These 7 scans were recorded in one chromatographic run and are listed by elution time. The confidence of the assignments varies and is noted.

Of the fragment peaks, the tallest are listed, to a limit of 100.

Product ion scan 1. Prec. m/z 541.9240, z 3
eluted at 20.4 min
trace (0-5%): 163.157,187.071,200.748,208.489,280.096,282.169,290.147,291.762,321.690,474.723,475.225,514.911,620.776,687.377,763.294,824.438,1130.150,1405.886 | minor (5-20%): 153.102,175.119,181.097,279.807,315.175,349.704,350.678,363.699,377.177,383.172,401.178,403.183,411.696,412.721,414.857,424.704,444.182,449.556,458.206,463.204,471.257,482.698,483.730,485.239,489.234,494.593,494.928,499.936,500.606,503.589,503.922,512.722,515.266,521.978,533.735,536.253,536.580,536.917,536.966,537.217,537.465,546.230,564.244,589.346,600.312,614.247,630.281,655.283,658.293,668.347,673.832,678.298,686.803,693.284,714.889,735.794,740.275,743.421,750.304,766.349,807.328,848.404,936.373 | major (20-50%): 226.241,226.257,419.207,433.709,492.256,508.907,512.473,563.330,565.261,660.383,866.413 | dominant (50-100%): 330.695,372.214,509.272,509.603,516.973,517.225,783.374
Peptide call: NGDRPDKT[+79.9663]PPKYR
Estimated probability: 90%
Competing matches: none found
Peak identities: 175.12 y1, 282.17 y4++, 330.70 y5++, 372.21 y6-H3PO4++, 433.71 b8-H3PO4++, 482.70 b8++, 509.27 parent-H3PO4+++, 509.60 parent-H3PO4+++ iso1, 536.25 parent-NH3+++, 563.33 y4, 655.28 b6, 660.38 y5, 743.42 y6-H3PO4, 766.35 b7-NH3, 783.37 b7, 866.41 b8-H3PO4

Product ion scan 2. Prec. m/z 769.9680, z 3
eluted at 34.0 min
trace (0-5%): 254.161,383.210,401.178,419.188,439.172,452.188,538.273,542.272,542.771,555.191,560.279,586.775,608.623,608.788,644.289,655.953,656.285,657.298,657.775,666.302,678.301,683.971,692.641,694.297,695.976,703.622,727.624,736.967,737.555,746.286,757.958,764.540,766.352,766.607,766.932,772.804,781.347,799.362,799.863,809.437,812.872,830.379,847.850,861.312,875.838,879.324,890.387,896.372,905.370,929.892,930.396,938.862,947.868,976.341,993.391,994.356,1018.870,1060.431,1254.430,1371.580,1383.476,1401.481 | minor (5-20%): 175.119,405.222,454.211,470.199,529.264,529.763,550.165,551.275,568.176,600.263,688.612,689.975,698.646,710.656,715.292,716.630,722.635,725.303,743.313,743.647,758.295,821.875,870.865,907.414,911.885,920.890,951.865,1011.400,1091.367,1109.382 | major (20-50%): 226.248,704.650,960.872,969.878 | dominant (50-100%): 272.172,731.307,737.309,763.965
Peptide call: EDRS[+79.9663]PVDDDYEPNRTS[+79.9663]PR
Estimated probability: 99%
Competing matches: none found
Peak identities: 175.12 y1, 254.16 y2-H2O, 272.17 y2, 401.18 b3, 405.22 y7-H3PO4++, 439.17 y3, 454.21 y7++, 470.20 b4-H3PO4, 550.17 b4-H2O, 551.28 y9-H3PO4++, 555.19 b9++, 568.18 b4, 600.26 y9++, 608.79 y10-H3PO4++, 657.78 y10++, 666.30 y11-H3PO4++, 678.30 y5-H2O, 688.61 y16+++, 715.29 y11++, 737.31 parent-H3PO4+++, 746.29 b6-H2O, 763.97 parent-H2O+++, 772.80 y12++, 781.35 b7-H3PO4, 809.44 y7-H3PO4, 821.88 y14-H3PO4++, 861.31 b7-H2O, 870.87 y14++, 875.84 b14-H2O++, 879.32 b7, 890.39 y7-NH3, 896.37 b8-H3PO4, 905.37 y15-H3PO4++, 907.41 y7, 969.88 b16-H3PO4++, 976.34 b8-H2O, 994.36 b8, 1011.40 b9-H3PO4, 1018.87 b16++, 1091.37 b9-H2O, 1109.38 b9, 1254.43 b10-H2O, 1383.48 b11-H2O, 1401.48 b11

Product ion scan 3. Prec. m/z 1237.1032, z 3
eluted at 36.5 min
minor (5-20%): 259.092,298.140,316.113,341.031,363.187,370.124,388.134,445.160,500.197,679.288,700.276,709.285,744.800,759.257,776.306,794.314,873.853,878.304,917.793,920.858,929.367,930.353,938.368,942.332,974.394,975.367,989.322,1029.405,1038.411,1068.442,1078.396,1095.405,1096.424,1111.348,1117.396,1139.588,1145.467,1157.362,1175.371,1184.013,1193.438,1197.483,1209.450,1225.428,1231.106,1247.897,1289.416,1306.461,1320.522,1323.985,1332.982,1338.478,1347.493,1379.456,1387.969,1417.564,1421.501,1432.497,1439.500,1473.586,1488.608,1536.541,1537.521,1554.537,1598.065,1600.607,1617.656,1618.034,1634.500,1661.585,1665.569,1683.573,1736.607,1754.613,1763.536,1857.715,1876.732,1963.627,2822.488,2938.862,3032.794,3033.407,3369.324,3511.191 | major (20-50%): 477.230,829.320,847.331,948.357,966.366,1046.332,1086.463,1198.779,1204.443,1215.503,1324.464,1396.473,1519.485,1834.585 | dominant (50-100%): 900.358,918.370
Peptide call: EEEESKDAPAESDAEEEAEDDDNEGDDS[+79.9663]DNESK
Estimated probability: 99%
Competing matches: none found
Peak identities: 259.09 b2, 298.14 int(PAE), 316.11 int(DAE), 363.19 y3, 370.12 b3-H2O, 388.13 b3, 445.16 int(DAEE), 477.23 y4, 500.20 int(PAESD), 700.28 b13-H2O++, 709.29 b13++, 744.80 b14++, 759.26 y6, 776.31 y7-H3PO4, 829.32 b7-H2O, 847.33 b7, 873.85 b16++, 900.36 b8-H2O, 917.79 y16++, 918.37 b8, 929.37 b17-H2O++, 938.37 b17++, 948.36 y9-H3PO4, 989.32 y8, 1029.41 b19-H2O++, 1038.41 b19++, 1046.33 y9, 1068.44 b10-H2O, 1086.46 b10, 1111.35 y19++, 1157.36 y10-H2O, 1175.37 y10, 1197.48 b11-H2O, 1204.44 parent-H3PO4+++, 1215.50 b11, 1231.11 parent-H2O+++, 1247.90 y22++, 1289.42 y11, 1306.46 y12-H3PO4, 1323.99 b24-NH3++, 1347.49 y25-H3PO4++, 1387.97 y25-NH3++, 1396.47 y25++, 1417.56 b13, 1421.50 y13-H3PO4, 1488.61 b14, 1519.49 y13, 1536.54 y14-H3PO4, 1600.61 b15-NH3, 1617.66 b15, 1634.50 y14, 1661.59 y30++, 1665.57 y15-H3PO4, 1736.61 y16-H3PO4, 1763.54 y15, 1834.59 y16, 1857.72 b17-H2O, 1963.63 y17

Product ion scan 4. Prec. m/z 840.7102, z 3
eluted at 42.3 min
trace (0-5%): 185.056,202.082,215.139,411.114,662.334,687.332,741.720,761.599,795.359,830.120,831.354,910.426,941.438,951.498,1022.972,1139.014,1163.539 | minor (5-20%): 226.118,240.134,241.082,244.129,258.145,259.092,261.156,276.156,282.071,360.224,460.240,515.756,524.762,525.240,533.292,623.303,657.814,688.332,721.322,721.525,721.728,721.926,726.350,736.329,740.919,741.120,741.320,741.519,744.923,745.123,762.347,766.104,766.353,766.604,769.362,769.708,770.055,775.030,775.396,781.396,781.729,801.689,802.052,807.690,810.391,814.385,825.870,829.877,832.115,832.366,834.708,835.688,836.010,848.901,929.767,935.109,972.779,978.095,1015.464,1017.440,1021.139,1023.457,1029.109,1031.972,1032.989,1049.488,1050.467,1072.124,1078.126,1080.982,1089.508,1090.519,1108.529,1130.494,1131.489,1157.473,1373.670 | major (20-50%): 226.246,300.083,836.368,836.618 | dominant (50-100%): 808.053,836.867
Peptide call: KDEQRS[+79.9663]PKPVS[+79.9663]PTSNFSDVNK
Estimated probability: 90%
Competing matches: none found
Peak identities: 226.12 b2-H2O, 244.13 b2, 261.16 y2, 360.22 y3, 525.24 b8++, 623.30 b10++, 657.81 b11-H3PO4++, 687.33 y13-H3PO4++, 726.35 b6-H3PO4, 736.33 y13++, 808.05 parent-H3PO4+++, 834.71 parent-H2O+++, 848.90 y15++, 910.43 y8, 951.50 b8-H3PO4, 1023.46 b17++, 1031.97 b18-H3PO4++, 1049.49 b8, 1090.52 y10-H2O, 1108.53 y10, 1130.49 b19++, 1139.01 y19++, 1373.67 y13-H3PO4

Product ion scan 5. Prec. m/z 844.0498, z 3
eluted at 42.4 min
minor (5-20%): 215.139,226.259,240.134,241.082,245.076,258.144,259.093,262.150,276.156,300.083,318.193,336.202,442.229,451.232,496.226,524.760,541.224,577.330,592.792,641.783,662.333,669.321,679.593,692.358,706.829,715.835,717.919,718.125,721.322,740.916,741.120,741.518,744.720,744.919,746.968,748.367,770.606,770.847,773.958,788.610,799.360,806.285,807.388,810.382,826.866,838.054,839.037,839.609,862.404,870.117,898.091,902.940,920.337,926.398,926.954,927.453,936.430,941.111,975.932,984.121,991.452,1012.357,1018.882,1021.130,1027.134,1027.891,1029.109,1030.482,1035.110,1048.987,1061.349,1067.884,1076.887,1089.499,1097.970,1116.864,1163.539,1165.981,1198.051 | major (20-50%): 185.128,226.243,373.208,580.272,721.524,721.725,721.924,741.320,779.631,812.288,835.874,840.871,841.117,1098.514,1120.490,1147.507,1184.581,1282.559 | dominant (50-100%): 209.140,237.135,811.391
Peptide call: HVVDEPANEEKPSESSAALS[+79.9663]PEK
Estimated probability: 35%
Competing matches: HVVDEPANEEKPSES[+79.9663]SAALSPEK 30%; HVVDEPANEEKPSESS[+79.9663]AALSPEK 20%; HVVDEPANEEKPS[+79.9663]ESSAALSPEK 5%
Peak identities (top candidate): 185.13 int(AL), 209.14 a2, 237.14 b2, 241.08 int(EE-H2O), 245.08 int(DE), 258.14 y2-H2O, 259.09 int(EE), 276.16 y2, 318.19 b3-H2O, 336.20 b3, 373.21 y3, 442.23 y4-H3PO4, 451.23 b4, 496.23 b9++, 541.22 y10-NH3++, 580.27 b5, 592.79 y12-H3PO4++, 641.78 y12++, 669.32 int(PANEEK), 748.37 b7, 811.39 parent-H3PO4+++, 838.05 parent-H2O+++, 862.40 b8, 926.95 y18-H3PO4++, 927.45 y18-H3PO4++ iso1, 975.93 y18++, 991.45 b9, 1030.48 b20-H3PO4++, 1048.99 y20-H3PO4++, 1097.97 y20++, 1098.51 y21-H3PO4++, 1120.49 b10, 1147.51 y21++, 1184.58 y12-H3PO4, 1282.56 y12

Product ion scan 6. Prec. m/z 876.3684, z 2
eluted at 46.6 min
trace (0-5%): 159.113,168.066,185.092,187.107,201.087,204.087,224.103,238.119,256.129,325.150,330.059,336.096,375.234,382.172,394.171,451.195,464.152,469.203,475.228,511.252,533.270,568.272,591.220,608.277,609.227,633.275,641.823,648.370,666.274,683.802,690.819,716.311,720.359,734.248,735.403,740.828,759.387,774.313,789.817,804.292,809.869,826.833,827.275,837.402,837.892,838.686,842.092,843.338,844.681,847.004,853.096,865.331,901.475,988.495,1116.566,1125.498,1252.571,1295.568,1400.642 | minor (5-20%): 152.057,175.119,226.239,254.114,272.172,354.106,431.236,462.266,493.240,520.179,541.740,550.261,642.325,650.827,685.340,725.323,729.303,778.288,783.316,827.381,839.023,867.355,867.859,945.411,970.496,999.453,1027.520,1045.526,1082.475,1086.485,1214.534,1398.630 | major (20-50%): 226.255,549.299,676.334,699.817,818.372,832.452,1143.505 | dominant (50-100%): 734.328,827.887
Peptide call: VSS[+79.9663]PSAGSS[+79.9663]PSVSSSIR
Estimated probability: 99%
Competing matches: none found
Peak identities: 159.11 a2, 175.12 y1, 185.09 int(PS), 187.11 b2, 256.13 b3-H3PO4, 336.10 b3-H2O, 354.11 b3, 375.23 y3, 462.27 y4, 511.25 b6-H3PO4, 520.18 b5-H2O, 549.30 y5, 568.27 b7-H3PO4, 591.22 b6-H2O, 609.23 b6, 648.37 y6, 650.83 y14-H3PO4++, 690.82 y14-H2O++, 699.82 y14++, 734.33 y15-H3PO4++, 735.40 y7, 774.31 y15-H2O++, 783.32 y15++, 826.83 y16++, 827.38 parent-H3PO4++, 832.45 y8, 867.36 parent-H2O++, 867.86 parent-NH3++, 901.48 y9-H3PO4, 999.45 y9, 1045.53 y11-H3PO4, 1086.49 y10, 1116.57 y12-H3PO4, 1125.50 y11-H2O, 1143.51 y11, 1214.53 y12, 1398.63 y14

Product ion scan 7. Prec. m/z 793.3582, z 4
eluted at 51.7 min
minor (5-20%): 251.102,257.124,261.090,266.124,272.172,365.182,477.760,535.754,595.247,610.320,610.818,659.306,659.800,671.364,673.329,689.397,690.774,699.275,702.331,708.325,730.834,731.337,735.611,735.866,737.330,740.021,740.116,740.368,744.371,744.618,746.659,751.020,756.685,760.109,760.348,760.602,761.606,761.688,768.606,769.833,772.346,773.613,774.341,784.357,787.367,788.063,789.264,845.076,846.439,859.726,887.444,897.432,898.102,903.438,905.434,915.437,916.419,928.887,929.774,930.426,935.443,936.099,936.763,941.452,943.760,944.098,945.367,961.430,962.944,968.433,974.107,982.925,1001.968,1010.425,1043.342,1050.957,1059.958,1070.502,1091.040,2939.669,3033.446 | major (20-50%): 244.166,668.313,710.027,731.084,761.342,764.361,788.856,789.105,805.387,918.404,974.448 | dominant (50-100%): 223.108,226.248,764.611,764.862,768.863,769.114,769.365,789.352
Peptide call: SYNGTDHS[+79.9663]TPTRPIIDQHHQPLPSS[+79.9663]PK
Estimated probability: 30%
Competing matches: SYNGTDHST[+79.9663]PTRPIIDQHHQPLPSS[+79.9663]PK 20%; SYNGT[+79.9663]DHSTPTRPIIDQHHQPLPSS[+79.9663]PK 15%; SYNGTDHS[+79.9663]TPTRPIIDQHHQPLPS[+79.9663]SPK 10%; none of these 25%
Peak identities (top candidate): 223.11 a2, 244.17 y2, 251.10 b2, 535.75 y9++, 595.25 y5, 659.31 y11-H2O++, 659.80 y11-NH3++, 668.31 y11++, 699.28 b12++, 708.33 y6, 710.03 y18+++, 730.83 y25++++, 731.08 y25++++ iso1, 731.34 y25++++ iso2, 746.66 b19+++, 768.86 parent-H3PO4++++, 769.11 parent-H3PO4++++ iso1, 769.37 parent-H3PO4++++ iso2, 787.37 y7-H2O, 788.86 parent-H2O++++, 789.11 parent-NH3++++, 789.35 b20+++, 805.39 y7, 887.44 y15++, 915.44 y8-H2O, 916.42 y8-NH3, 918.40 b16++, 936.10 y24+++, 945.37 b9-H3PO4, 974.11 y25+++, 974.45 y25+++ iso1, 1001.97 b18-H3PO4++, 1043.34 b9, 1050.96 b18++, 1070.50 y9

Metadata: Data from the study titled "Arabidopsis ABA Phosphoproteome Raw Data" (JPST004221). Origin (species): Arabidopsis thaliana. Sample conditions: strain: Col-0; genotype: wild type; material: root; treatment: abscisic acid (ABA); dose: 50 µM; time: 0 min; extract: phosphopeptide enrichment (HAMMOC). For digestion, trypsin was used. The spectra come from Q Exactive, and fragmentation was by HCD.